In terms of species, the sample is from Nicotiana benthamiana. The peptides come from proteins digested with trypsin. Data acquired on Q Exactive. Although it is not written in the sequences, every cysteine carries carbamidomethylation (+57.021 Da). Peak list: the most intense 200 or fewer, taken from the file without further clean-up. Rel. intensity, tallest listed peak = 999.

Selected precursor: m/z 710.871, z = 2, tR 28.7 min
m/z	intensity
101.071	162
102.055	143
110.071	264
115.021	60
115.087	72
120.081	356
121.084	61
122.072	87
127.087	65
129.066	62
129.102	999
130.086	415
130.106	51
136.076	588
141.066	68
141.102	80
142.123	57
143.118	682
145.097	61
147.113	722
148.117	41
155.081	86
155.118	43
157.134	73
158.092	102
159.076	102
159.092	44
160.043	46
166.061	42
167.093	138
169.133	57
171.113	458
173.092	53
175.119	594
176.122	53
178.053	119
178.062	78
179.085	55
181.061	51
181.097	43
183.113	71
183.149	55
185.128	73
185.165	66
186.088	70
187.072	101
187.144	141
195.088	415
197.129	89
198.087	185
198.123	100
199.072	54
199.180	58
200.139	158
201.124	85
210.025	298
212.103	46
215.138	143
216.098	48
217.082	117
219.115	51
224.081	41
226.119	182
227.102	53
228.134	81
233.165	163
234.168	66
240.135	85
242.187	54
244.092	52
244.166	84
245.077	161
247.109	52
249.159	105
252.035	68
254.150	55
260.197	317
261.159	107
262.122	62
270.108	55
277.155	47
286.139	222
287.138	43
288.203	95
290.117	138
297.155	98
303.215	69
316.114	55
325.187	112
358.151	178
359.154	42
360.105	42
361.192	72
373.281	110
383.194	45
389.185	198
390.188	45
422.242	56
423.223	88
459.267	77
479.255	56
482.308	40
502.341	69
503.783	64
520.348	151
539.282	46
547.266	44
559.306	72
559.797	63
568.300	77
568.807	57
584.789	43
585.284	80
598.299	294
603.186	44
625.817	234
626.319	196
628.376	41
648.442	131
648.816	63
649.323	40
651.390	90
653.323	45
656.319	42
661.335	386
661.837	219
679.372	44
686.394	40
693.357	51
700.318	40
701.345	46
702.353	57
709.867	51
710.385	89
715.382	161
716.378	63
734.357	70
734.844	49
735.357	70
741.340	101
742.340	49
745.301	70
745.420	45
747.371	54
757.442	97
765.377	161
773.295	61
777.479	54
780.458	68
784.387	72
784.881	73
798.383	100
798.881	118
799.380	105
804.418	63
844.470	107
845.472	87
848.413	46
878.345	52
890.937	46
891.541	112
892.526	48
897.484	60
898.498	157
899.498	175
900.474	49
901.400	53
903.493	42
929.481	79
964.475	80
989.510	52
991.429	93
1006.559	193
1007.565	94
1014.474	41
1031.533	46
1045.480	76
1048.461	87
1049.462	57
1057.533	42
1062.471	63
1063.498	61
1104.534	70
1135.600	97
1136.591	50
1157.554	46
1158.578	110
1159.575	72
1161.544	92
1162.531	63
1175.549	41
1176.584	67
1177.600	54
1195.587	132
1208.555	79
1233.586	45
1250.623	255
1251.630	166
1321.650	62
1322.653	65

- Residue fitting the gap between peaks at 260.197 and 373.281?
  The residue mass of leucine or isoleucine (L/I) is 113.084, which matches the gap of 113.084.

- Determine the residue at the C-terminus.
  That is lysine (K).

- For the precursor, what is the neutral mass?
  Computed: 1419.727 Da. Method: (m/z − 1.00728) × 2.

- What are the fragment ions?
    147.113 y1
  260.197 y2
  373.281 y3
  520.348 y4
  648.442 y5
  777.479 y6
  891.541 y7
  1006.559 y8
  503.783 y8(2+)
  1135.600 y9
  568.300 y9(2+)
  1250.623 y10
  625.817 y10(2+)
  1321.650 y11
  661.335 y11(2+)
  171.113 b2
  286.139 b3
  773.295 b7
  901.400 b8
  1048.461 b9
  1161.544 b10
  129.102 y1-18
  130.086 y1-17
  242.187 y2-18
  502.341 y4-18
  559.797 y9-17(2+)
  1233.586 y10-17
  143.118 a2
  745.301 a7
  702.353 prec-17(2+)
  316.114 int ADE
  360.105 int DED
  102.055 immonium E
  120.081 immonium F
  121.084 immonium F+i
  130.106 y1-18+i
  148.117 y1+i
  626.319 y10(2+)+i
  661.837 y11(2+)+i
  1007.565 y8+i
  1049.462 b9+i
  1251.630 y10+i
  1322.653 y11+i

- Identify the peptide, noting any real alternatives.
  VADEDNEKFLLK - 99%

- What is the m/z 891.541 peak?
  The annotation at m/z 891.541 is y7, which stands for the last 7 residues (NEKFLLK), charge 1+.

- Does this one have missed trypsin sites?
  Cleavage was missed after K8, for a total of 1.

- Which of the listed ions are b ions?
  b2, b3, b7, b8, b9 and b10.